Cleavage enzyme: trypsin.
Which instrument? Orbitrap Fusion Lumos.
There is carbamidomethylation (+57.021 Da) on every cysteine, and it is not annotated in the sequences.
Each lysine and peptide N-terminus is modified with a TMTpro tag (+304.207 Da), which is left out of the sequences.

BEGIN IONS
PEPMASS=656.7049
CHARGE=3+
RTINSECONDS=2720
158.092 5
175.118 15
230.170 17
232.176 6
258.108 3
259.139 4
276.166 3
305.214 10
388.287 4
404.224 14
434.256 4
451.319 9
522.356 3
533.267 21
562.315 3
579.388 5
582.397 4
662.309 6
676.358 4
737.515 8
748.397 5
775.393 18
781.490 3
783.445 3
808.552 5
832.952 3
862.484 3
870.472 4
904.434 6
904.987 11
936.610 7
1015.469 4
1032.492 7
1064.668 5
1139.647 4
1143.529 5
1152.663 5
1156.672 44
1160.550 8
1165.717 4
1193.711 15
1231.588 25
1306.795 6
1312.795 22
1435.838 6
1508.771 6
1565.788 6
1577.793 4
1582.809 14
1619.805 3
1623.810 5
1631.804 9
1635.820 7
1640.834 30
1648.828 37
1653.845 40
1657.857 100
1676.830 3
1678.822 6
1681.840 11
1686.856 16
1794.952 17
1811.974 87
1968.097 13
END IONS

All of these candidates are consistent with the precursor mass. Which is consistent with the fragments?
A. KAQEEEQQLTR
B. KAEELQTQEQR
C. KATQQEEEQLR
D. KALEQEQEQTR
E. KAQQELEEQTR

E
b and y ions matched: 8 for A, 5 for B, 6 for C, 9 for D and 17 for E.

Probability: 0.99
Interpreted peaks: 175.118 -> y1 +R, 276.166 -> y2 +T, 404.224 -> y3 +Q, 533.267 -> y4 +E, 662.309 -> y5 +E, 775.393 -> y6 +L, 904.434 -> y7 +E, 1032.492 -> y8 +Q, 1160.550 -> y9 +Q, 1231.588 -> y10 +A, 737.515 -> b1 +K, 808.552 -> b2 +A, 936.610 -> b3 +Q, 1064.668 -> b4 +Q, 1193.711 -> b5 +E, 1306.795 -> b6 +L, 1435.838 -> b7 +E, 158.092 -> y1-17, 259.139 -> y2-17, 1015.469 -> y8-17, 1143.529 -> y9-17, 1165.717 -> a5, 1968.097 -> p, 305.214 -> whole tag